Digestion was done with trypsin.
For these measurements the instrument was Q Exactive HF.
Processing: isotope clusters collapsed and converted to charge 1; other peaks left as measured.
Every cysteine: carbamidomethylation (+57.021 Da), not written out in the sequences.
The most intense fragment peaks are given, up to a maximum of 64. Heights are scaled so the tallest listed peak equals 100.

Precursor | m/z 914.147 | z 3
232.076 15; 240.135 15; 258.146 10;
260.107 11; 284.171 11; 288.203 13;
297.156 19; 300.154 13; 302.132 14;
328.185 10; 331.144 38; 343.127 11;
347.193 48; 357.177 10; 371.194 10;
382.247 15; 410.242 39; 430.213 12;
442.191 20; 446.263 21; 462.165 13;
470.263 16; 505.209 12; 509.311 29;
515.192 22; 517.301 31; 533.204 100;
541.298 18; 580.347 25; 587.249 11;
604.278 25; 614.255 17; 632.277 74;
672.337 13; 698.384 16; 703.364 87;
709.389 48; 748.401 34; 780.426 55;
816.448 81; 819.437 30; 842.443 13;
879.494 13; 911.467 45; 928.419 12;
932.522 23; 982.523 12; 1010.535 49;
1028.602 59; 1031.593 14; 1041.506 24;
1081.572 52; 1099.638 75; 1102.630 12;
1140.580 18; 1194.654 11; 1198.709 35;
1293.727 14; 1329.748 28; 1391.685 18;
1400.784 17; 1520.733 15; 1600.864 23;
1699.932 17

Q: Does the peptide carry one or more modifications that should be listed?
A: No, nothing to report.

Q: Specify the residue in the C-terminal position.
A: Lysine (K).

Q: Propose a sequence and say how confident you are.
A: SDVCAVPAAGIVAEAMVALVLADAVAEK
Reliability: 99%

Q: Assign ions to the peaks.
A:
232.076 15 internal-CA; 240.135 15 internal-PAA; 258.146 10 y2-H2O;
260.107 11 internal-VC; 284.171 11 unknown; 288.203 13 unknown;
297.156 19 internal-PAAG; 300.154 13 internal-VAE; 302.132 14 b3;
328.185 10 unknown; 331.144 38 internal-VCA; 343.127 11 unknown;
347.193 48 y3; 357.177 10 internal-ADAV; 371.194 10 internal-VAEA;
382.247 15 unknown; 410.242 39 internal-PAAGI; 430.213 12 internal-VCAV;
442.191 20 unknown; 446.263 21 y4; 462.165 13 b4;
470.263 16 unknown; 505.209 12 a5; 509.311 29 internal-PAAGIV;
515.192 22 b5-H2O; 517.301 31 y5; 533.204 100 b5;
541.298 18 unknown; 580.347 25 unknown; 587.249 11 unknown;
604.278 25 a6; 614.255 17 unknown; 632.277 74 b6;
672.337 13 unknown; 698.384 16 unknown; 703.364 87 y7;
709.389 48 unknown; 748.401 34 unknown; 780.426 55 unknown;
816.448 81 y8; 819.437 30 unknown; 842.443 13 unknown;
879.494 13 unknown; 911.467 45 unknown; 928.419 12 b10;
932.522 23 unknown; 982.523 12 unknown; 1010.535 49 unknown;
1028.602 59 y10; 1031.593 14 unknown; 1041.506 24 b11;
1081.572 52 unknown; 1099.638 75 y11; 1102.630 12 unknown;
1140.580 18 b12; 1194.654 11 unknown; 1198.709 35 y12;
1293.727 14 unknown; 1329.748 28 y13; 1391.685 18 unknown;
1400.784 17 y14; 1520.733 15 unknown; 1600.864 23 y16;
1699.932 17 y17

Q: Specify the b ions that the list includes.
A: b3, b4, b5, b6, b10, b11 and b12.

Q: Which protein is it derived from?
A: Chorismate synthase (aroC, A0ABY3ZBI2), residues 344 to 371.